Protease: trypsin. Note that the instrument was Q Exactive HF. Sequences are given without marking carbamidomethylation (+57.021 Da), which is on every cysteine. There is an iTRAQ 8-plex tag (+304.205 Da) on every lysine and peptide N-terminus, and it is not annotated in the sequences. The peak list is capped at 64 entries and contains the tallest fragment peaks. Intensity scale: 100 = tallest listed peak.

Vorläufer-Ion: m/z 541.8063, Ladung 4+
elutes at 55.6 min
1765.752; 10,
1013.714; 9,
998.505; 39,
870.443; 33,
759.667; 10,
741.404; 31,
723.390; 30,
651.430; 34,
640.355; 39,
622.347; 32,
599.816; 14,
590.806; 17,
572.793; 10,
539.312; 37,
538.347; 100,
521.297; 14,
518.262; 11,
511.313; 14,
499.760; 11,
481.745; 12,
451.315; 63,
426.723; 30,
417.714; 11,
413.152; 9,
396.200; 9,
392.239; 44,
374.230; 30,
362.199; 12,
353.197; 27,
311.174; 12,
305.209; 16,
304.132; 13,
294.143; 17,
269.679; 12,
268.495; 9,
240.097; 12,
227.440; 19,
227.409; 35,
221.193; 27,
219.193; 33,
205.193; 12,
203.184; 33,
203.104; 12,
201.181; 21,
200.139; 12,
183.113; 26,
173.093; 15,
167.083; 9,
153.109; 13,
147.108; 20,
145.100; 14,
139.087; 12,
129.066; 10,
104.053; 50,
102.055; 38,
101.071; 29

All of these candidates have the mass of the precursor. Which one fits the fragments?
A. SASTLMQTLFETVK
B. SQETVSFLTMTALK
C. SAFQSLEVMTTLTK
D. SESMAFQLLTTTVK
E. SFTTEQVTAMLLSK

E, namely SFTTEQVTAMLLSK. Matched b and y ion counts: 3 for A, 2 for B, 2 for C, 4 for D and 10 for E.

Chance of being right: 0.99
Assigned peaks:
* 101.071 = imm(Q)
* 102.055 = imm(E)
* 104.053 = imm(M)
* 173.093 = internal-TA
* 269.679 = y2++
* 304.132 = internal-TAM
* 305.209 = intact tag
* 392.239 = b1
* 451.315 = y1
* 511.313 = a2
* 521.297 = b2-H2O
* 538.347 = y2
* 539.312 = b2
* 622.347 = b3-H2O
* 640.355 = b3
* 651.430 = y3
* 723.390 = b4-H2O
* 741.404 = b4
* 870.443 = b5
* 998.505 = b6